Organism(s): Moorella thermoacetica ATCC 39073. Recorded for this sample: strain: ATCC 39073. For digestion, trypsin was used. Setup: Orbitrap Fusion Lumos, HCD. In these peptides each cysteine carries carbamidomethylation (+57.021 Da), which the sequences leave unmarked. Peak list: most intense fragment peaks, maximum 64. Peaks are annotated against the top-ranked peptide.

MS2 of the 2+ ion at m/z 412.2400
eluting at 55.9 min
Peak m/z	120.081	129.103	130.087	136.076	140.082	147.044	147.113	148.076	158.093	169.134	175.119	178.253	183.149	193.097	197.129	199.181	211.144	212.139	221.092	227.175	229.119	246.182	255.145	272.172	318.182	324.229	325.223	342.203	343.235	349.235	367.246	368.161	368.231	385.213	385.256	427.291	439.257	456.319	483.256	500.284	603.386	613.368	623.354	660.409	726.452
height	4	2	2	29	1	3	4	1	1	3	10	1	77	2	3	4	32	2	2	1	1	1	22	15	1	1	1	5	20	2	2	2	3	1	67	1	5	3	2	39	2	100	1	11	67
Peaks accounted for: y1 +K = 147.11, y2 +V = 246.18, y3 +P = 343.24, y4 +L = 456.32, y5 +F = 603.39, y6 +G = 660.41, b2 +YG = 221.09, b3 +F = 368.16, y1-H2O = 129.10, y1-NH3 = 130.09, y3-H2O = 325.22, a2 = 193.10, imm. F = 120.08, imm. Y = 136.08
Ranked matches:
* YGFLPVK [probable]
Modified residues: none
Molecular formula: C42H62N8O9
Calculated mass: 822.4640 Da
Mass error: +1.8 ppm
Intensity explained: 15%
Bonds covered: 6 of 6
Residues the ladder does not order: none